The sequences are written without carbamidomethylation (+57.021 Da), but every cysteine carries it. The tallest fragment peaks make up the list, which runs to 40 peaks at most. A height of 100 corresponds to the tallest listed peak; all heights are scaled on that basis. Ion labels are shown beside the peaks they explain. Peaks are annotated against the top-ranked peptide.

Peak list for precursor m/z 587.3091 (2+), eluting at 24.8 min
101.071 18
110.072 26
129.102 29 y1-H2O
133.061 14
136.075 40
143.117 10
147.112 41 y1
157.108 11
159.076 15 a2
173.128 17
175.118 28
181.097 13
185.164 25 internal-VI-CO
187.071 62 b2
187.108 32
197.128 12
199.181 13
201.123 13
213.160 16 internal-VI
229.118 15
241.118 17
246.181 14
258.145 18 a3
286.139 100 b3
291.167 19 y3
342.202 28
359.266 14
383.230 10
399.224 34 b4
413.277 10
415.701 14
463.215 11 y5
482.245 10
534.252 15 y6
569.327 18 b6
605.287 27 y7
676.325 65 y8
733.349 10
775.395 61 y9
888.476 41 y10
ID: DAVIVAAAGDGSK (prob. 0.99)
Share of listed intensity explained: 61% | Backbone bonds with an ion: 9 of 12 | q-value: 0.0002 | From protein: Mycosin-5 (mycP5, O53945) | Organism: Mycobacterium tuberculosis

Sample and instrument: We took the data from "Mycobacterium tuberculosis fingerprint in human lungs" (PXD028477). The study's record names Homo sapiens and Mycobacterium tuberculosis H37Rv. Recorded for this sample: material: exhaled breath condensate; extract: total protein, trypsin digest. Protein digestion was performed with trypsin. The instrument used was Q Exactive HF-X.